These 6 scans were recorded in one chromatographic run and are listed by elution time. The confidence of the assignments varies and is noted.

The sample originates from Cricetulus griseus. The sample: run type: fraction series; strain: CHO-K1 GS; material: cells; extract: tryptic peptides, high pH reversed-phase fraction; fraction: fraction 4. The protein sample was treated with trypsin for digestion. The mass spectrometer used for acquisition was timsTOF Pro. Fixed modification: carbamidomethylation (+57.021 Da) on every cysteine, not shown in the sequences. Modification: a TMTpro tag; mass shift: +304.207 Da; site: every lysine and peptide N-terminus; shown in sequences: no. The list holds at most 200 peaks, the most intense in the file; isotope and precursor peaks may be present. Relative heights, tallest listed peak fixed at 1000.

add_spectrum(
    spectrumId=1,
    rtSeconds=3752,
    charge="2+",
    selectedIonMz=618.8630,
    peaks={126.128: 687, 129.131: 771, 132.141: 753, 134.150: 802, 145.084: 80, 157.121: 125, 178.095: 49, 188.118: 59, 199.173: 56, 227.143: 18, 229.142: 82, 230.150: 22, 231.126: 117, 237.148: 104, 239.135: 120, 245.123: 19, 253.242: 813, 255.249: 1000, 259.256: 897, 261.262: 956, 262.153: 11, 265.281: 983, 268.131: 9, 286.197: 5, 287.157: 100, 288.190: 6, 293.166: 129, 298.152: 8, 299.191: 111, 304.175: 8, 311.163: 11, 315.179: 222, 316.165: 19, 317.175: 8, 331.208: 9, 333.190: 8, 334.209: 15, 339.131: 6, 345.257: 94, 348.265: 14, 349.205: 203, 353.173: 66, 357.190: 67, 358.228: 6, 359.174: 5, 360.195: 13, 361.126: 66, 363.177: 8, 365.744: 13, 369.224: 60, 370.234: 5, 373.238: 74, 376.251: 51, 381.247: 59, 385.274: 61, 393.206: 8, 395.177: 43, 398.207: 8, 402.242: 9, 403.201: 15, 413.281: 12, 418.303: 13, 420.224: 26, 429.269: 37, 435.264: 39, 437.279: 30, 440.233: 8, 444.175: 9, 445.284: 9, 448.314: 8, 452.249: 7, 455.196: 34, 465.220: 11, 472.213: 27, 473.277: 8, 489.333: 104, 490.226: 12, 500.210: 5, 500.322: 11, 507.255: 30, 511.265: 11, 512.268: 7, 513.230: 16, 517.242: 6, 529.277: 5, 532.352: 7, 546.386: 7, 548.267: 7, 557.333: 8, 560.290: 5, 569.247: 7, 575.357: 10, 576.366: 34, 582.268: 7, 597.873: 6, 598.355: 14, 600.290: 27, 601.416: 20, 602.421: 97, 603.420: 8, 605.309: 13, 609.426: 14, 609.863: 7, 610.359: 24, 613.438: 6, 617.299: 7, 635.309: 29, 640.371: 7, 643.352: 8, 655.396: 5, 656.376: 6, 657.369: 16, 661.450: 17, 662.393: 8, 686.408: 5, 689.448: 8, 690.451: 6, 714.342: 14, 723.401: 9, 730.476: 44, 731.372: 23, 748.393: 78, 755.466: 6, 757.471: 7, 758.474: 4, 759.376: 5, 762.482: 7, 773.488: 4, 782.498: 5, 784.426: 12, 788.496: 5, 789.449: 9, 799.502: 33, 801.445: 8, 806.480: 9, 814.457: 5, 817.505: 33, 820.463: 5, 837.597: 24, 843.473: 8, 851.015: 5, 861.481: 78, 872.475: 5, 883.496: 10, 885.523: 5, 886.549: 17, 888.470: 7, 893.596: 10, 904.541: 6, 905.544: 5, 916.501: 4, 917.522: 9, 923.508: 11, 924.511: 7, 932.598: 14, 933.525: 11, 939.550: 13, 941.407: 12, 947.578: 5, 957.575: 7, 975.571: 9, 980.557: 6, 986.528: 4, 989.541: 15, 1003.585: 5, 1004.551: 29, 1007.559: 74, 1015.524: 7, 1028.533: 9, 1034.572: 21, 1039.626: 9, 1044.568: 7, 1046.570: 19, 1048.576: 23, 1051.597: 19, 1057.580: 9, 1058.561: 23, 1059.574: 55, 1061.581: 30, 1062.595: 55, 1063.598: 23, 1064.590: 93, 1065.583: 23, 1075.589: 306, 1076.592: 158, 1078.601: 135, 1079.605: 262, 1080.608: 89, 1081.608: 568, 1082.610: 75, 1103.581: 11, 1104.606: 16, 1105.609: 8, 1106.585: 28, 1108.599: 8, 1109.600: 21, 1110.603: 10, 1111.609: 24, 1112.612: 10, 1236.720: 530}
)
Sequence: ALLQSSASR
Confidence: strong, 90%
PTMs: only the fixed ones
Theoretical neutral mass: 1235.7158 Da
Source protein: Proliferation-associated protein 2G4 (Pa2g4, G3HRK0)
Order not fixed by the main ion series: none
Interpreted peaks: 134.150 (reporter); 129.131 (reporter); 132.141 (reporter); 126.128 (reporter); 1236.720 (parent); 315.179 (y3-H2O); 489.333 (b2); 602.421 (b3); 748.393 (y7); 861.481 (y8); 1062.595 (b8); 376.251 (b1); 730.476 (b4); 799.502 (b5-H2O); 817.505 (b5); 507.255 (y5); 635.309 (y6); 420.224 (y4); 610.359 (parent-NH3(2+)); 731.372 (y7-NH3); 1063.598 (b8 iso1); 316.165 (y3-NH3); 245.123 (y2-NH3); 886.549 (b6-H2O); 403.201 (y4-NH3); 490.226 (y5-NH3); 262.153 (y2); 975.571 (b7); 603.420 (b3 iso1); 333.190 (y3); 843.473 (y8-H2O); 609.863 (parent-H2O(2+)); 957.575 (b7-H2O); 904.541 (b6); 905.544 (b6 iso1); 947.578 (a7)

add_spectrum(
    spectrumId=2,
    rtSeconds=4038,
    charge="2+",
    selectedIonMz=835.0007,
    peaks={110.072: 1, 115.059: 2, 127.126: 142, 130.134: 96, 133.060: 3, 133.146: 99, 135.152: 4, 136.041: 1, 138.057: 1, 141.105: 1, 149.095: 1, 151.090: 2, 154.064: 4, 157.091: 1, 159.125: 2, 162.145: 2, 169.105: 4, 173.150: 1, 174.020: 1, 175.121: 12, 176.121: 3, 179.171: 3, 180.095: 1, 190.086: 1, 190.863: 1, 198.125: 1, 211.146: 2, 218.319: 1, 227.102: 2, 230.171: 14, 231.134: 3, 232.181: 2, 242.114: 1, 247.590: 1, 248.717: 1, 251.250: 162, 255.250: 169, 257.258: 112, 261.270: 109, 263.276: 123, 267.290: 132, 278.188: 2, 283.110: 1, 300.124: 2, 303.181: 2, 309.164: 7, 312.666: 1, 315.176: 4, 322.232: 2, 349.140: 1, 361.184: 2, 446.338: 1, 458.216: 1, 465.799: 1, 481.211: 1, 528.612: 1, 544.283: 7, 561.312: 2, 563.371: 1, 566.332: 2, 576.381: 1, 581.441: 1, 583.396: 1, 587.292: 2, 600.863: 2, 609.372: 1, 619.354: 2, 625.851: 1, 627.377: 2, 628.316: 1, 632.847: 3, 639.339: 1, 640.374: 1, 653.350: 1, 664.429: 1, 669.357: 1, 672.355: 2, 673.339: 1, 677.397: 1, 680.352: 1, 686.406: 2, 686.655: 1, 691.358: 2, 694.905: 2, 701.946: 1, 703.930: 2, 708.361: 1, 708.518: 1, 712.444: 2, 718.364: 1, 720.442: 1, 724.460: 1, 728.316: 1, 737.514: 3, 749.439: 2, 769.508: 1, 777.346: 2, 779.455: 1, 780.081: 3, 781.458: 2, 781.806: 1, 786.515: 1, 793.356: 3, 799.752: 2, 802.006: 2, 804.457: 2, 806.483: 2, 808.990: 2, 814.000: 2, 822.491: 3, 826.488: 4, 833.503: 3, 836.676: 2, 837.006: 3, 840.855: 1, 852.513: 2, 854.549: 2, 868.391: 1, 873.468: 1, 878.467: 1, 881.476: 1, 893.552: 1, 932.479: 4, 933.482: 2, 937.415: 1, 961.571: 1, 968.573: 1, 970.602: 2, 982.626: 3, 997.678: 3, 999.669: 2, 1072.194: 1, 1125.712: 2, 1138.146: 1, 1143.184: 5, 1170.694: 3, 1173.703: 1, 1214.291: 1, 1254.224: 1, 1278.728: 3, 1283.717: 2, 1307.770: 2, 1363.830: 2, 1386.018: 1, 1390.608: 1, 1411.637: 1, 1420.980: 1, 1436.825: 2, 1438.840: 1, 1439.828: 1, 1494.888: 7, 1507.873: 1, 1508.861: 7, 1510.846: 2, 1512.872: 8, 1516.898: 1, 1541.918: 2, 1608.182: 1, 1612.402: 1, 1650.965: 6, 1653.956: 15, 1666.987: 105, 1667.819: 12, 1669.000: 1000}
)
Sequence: KFLQPGSQR
Confidence: weak, 60%
Interpreted peaks: 1669.000 (parent); 127.126 (reporter); 133.146 (reporter); 130.134 (reporter); 175.121 (y1); 1494.888 (b8); 544.283 (y5); 135.152 (reporter); 826.488 (parent-NH3(2+)); 932.479 (y8); 997.678 (b3); 737.514 (b1); 933.482 (y8 iso1); 303.181 (y2); 1125.712 (b4); 672.355 (y6); 563.371 (b4(2+))

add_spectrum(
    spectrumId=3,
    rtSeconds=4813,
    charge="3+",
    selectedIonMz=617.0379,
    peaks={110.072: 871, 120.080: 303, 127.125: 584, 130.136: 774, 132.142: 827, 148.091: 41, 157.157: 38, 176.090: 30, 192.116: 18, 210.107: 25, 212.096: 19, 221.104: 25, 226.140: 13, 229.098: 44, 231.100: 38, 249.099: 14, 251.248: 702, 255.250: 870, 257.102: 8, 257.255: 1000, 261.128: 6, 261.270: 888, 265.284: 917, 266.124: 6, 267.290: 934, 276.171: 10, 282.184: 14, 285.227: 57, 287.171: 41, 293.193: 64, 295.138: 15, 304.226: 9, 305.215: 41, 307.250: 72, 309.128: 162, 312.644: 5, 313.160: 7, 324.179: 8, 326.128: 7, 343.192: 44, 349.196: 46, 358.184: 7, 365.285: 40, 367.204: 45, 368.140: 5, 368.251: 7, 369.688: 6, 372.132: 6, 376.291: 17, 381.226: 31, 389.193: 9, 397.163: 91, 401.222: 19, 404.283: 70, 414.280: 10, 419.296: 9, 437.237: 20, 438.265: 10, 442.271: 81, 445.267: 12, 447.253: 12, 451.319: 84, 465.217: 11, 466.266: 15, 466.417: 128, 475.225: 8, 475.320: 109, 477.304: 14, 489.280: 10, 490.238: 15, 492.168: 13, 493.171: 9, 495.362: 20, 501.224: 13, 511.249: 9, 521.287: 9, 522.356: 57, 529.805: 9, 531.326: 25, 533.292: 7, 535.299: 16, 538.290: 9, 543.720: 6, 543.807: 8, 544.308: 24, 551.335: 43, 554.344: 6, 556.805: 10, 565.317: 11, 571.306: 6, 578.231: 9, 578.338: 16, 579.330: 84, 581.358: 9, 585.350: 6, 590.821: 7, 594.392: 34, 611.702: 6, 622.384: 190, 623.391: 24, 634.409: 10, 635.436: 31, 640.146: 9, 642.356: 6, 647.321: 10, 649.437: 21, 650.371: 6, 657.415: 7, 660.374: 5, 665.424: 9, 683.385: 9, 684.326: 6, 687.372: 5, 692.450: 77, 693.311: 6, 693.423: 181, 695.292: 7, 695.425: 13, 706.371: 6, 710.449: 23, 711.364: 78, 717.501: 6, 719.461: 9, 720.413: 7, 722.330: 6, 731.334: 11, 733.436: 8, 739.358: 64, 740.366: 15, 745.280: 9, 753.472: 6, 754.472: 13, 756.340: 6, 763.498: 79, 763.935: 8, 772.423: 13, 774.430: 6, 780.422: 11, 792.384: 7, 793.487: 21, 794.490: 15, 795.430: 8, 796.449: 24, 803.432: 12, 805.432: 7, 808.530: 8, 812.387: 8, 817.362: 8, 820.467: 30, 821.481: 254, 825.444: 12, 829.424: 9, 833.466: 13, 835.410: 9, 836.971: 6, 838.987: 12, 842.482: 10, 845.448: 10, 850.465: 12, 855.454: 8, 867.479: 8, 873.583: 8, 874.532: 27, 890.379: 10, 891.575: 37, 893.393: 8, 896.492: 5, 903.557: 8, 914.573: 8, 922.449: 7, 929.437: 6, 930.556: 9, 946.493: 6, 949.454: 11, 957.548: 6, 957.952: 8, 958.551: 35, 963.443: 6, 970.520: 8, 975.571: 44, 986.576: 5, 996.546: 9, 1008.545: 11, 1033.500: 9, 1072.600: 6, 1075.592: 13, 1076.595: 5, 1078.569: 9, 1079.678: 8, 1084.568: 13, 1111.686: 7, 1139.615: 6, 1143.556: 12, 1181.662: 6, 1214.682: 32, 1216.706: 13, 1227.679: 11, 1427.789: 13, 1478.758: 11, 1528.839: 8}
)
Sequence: VAFAQHQAGIAK
Confidence: very strong, 99%
PTMs: only the fixed ones
Theoretical neutral mass: 1848.0867 Da
Order not fixed by the main ion series: none
Interpreted peaks: 110.072 (H immonium); 132.142 (reporter); 130.136 (reporter); 127.125 (reporter); 120.080 (F immonium); 821.481 (b5); 622.384 (b3); 693.423 (b4); 475.320 (b2); 579.330 (b8(2+)); 451.319 (y1); 763.498 (y5); 692.450 (y4); 404.283 (b1); 522.356 (y2); 305.215 (cleaved tag); 891.575 (y6); 958.551 (b6); 594.392 (a3); 1214.682 (b9); 635.436 (y3); 874.532 (y6-NH3); 623.391 (b3 iso1); 793.487 (a5); 376.291 (a1); 535.299 (b7-NH3(2+)); 794.490 (a5 iso1); 465.217 (internal AQHQ); 543.807 (b7(2+)); 1139.615 (b8-H2O)

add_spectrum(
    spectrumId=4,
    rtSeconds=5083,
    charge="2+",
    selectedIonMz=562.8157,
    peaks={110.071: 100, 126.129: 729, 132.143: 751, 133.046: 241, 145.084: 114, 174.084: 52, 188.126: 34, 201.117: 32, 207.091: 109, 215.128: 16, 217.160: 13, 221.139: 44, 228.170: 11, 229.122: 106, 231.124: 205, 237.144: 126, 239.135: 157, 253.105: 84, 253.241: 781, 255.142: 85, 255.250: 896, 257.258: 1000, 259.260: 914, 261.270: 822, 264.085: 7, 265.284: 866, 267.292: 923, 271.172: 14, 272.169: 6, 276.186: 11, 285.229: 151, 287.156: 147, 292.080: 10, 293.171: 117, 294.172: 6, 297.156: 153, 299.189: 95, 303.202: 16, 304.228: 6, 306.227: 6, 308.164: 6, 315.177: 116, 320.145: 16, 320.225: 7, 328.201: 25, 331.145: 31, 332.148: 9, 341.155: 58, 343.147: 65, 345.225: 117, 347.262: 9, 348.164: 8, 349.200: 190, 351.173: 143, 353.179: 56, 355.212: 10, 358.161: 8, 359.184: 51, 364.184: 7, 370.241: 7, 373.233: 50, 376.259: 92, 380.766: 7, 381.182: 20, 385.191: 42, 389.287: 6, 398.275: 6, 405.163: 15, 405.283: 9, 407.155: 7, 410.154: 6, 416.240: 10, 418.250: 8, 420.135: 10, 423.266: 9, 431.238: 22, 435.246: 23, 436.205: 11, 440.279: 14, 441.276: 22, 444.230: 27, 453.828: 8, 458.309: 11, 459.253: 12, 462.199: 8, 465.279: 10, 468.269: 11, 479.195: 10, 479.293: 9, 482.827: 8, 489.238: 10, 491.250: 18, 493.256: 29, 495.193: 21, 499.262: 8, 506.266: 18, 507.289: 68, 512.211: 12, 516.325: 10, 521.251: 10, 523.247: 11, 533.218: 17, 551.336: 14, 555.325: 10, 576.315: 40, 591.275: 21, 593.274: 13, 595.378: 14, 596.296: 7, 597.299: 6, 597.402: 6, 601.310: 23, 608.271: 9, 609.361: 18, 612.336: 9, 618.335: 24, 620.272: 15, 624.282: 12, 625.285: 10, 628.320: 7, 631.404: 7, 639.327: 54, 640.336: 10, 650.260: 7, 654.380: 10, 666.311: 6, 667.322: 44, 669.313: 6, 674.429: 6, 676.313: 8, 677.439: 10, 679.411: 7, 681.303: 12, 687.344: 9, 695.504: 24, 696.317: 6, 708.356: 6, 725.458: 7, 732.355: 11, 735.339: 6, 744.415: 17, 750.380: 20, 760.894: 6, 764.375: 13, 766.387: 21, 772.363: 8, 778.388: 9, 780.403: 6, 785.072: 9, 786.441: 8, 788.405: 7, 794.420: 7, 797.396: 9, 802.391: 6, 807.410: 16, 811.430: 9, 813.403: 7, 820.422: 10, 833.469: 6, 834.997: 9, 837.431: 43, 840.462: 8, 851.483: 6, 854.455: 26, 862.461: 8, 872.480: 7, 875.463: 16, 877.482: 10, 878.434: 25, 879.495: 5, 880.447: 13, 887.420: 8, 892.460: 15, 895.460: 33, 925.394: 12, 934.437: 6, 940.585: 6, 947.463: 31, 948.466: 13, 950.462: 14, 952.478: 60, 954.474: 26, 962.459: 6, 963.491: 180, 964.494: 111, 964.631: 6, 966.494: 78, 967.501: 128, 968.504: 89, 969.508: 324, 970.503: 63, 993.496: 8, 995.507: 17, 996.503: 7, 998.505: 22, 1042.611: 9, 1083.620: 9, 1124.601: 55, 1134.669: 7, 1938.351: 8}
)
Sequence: AMCIGLR
Confidence: strong, 90%
PTMs: only the fixed ones
Theoretical neutral mass: 1123.6167 Da
Order not fixed by the main ion series: A1-M2, L6-R7
Interpreted peaks: 132.143 (reporter); 126.129 (reporter); 345.225 (y3); 507.289 (b2); 639.327 (a3); 667.322 (b3); 837.431 (b5); 328.201 (y3-NH3); 618.335 (y5); 601.310 (y5-NH3); 441.276 (y4-NH3); 271.172 (y2-NH3); 732.355 (y6-NH3); 458.309 (y4); 640.336 (a3 iso1); 479.293 (a2); 780.403 (b4)

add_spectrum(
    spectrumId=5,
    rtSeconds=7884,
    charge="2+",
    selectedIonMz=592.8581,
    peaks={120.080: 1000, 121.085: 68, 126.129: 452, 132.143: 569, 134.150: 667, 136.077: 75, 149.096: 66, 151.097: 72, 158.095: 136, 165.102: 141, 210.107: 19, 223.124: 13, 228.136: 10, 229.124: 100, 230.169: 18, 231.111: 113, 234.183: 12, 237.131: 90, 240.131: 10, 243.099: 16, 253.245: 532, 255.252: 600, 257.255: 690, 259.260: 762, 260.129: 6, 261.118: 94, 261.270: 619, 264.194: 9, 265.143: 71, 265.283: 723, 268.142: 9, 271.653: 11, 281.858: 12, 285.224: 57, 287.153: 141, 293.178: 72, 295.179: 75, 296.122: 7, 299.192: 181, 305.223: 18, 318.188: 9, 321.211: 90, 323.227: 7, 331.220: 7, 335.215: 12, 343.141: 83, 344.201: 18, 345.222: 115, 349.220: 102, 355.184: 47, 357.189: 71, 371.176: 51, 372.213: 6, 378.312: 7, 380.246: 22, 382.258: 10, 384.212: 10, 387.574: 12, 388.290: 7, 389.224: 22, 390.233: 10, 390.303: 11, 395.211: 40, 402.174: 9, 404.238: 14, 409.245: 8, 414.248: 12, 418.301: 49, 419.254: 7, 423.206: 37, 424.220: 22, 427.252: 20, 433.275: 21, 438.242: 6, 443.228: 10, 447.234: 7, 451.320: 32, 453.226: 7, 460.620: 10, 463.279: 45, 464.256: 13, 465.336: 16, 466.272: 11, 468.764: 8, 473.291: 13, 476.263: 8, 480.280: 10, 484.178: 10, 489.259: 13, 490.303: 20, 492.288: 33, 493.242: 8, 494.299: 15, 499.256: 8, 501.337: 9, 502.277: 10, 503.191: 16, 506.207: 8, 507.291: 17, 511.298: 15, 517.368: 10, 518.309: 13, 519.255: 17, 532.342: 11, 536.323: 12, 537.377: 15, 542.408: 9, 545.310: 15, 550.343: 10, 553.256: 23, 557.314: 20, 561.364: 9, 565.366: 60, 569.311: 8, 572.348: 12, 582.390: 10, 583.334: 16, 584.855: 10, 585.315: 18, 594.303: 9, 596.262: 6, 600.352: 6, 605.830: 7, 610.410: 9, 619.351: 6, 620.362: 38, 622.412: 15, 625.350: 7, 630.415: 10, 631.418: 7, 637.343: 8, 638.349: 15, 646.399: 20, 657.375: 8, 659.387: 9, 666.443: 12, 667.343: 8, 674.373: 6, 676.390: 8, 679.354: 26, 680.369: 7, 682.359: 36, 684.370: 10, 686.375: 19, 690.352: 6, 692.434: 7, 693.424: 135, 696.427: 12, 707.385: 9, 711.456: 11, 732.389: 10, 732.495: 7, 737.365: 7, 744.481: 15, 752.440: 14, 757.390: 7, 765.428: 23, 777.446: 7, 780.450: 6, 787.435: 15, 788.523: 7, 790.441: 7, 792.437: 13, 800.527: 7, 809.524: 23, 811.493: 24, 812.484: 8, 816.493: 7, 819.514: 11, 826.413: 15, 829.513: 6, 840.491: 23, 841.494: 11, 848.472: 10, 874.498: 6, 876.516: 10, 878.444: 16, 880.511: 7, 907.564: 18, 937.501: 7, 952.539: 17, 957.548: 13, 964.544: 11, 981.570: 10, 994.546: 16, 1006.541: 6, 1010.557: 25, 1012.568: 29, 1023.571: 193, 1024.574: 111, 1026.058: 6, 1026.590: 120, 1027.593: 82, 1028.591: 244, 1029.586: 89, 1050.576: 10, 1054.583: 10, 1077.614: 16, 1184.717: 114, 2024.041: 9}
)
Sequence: LFQFIGR
Confidence: strong, 85%
PTMs: only the fixed ones
Theoretical neutral mass: 1183.7038 Da
Source protein: Vacuolar protein sorting-associated protein 18 homolog (Vps18, G3ICK2)
Order not fixed by the main ion series: I5-R7
Interpreted peaks: 120.080 (F immonium); 134.150 (reporter); 132.143 (reporter); 126.129 (reporter); 158.095 (y1-NH3); 693.424 (b3); 345.222 (y3); 121.085 (F immonium iso1); 565.366 (b2); 418.301 (b1); 620.362 (y5); 492.288 (y4); 840.491 (b4); 537.377 (a2); 841.494 (b4 iso1); 390.303 (a1); 384.212 (y6(2+)); 676.390 (b3-NH3)

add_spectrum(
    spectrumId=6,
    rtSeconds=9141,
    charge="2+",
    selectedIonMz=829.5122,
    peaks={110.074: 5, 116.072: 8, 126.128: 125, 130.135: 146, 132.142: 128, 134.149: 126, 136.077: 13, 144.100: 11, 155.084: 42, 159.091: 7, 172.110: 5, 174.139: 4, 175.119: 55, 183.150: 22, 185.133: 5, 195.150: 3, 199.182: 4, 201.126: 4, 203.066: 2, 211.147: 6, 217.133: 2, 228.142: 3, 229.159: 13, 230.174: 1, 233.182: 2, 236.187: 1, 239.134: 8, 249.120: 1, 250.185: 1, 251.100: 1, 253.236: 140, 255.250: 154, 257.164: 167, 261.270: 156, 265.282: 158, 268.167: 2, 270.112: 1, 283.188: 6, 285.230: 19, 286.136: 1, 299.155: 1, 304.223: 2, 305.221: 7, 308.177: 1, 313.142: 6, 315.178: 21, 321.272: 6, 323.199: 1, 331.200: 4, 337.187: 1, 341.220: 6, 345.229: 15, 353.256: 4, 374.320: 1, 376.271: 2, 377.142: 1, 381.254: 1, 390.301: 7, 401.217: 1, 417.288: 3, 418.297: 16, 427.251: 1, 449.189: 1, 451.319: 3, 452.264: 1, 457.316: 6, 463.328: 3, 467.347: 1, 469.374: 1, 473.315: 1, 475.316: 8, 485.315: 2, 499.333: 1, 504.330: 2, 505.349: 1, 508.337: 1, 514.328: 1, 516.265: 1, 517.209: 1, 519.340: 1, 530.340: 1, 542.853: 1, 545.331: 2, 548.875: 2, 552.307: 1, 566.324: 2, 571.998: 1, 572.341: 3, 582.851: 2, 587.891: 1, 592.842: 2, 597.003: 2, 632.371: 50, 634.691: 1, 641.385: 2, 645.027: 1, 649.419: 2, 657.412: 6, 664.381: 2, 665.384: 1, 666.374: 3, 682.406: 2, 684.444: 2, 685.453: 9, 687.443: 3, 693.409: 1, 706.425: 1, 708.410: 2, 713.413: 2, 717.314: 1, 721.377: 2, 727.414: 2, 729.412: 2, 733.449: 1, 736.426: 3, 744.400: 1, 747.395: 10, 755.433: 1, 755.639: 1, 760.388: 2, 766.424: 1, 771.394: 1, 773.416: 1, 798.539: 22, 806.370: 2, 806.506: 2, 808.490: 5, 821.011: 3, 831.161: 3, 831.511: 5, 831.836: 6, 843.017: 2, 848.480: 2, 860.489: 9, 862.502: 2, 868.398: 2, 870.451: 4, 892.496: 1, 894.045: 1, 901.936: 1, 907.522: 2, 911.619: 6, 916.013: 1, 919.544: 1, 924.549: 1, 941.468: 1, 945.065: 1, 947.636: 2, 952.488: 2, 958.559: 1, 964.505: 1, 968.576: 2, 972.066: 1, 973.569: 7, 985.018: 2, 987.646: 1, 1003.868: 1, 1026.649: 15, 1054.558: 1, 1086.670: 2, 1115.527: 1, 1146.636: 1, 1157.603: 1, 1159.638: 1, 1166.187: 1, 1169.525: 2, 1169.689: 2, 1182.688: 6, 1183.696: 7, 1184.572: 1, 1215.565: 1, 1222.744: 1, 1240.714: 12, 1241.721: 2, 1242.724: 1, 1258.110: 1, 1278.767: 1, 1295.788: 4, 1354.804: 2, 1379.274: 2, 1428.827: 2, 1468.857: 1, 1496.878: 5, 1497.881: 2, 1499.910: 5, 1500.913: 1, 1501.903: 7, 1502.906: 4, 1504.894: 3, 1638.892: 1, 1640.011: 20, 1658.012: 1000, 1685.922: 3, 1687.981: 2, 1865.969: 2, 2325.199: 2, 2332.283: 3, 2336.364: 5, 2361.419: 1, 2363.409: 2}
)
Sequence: LGPLLLDSSLAVR
Confidence: strong, 90%
PTMs: only the fixed ones
Theoretical neutral mass: 1657.0099 Da
Order not fixed by the main ion series: P3-L4, S8-V12
Interpreted peaks: 1658.012 (parent); 130.135 (reporter); 132.142 (reporter); 134.149 (reporter); 126.128 (reporter); 175.119 (y1); 632.371 (y6); 798.539 (b5); 418.297 (b1); 1026.649 (b7); 1240.714 (y12); 747.395 (y7); 860.489 (y8); 685.453 (b4); 475.316 (b2); 1183.696 (y11); 390.301 (a1); 973.569 (y9); 911.619 (b6); 1295.788 (b10-H2O); 1241.721 (y12 iso1); 308.177 (y6-NH3(2+)); 1242.724 (y12 iso2)